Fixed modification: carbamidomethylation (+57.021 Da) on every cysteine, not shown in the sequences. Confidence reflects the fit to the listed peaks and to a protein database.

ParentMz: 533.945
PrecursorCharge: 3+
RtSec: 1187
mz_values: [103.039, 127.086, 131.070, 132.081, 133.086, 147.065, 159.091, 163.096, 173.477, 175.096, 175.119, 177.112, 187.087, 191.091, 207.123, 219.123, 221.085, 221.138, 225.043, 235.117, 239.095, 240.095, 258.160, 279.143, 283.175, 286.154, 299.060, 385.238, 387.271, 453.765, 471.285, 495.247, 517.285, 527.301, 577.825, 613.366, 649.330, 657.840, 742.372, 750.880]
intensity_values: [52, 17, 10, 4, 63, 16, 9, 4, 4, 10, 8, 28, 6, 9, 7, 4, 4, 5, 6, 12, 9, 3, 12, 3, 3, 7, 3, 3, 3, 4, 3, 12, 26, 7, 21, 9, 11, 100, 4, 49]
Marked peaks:
* 175.119 = y1 +R
* 387.271 = y3 +LV
* 613.366 = y5 +PE
* 385.238 = y6++ +R
* 453.765 = y7++ +H
* 527.301 = y8++ +F
* 577.825 = y9++ +T
* 657.840 = y10++ +C
* 750.880 = y11++ +W
* 286.154 = b2 +VW
* 649.330 = y10-NH3++
* 742.372 = y11-NH3++
* 258.160 = a2
* 159.091 = imm W
Call: VWCTFHRPELVR 0.99
Modifications: only the fixed ones
Monoisotopic mass: 1598.8140 Da
Backbone bonds with an ion: 9 of 11
Species: Mus musculus
Observed mass: 1598.813 Da
Stretches of unproven order: P8-E9, L10-V11

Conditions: The sample analysed here came from Mus musculus. Recorded for this sample: material: liver tissue; health: tumour-adjacent tissue. For digestion, trypsin was used. Acquired on Orbitrap Fusion with HCD.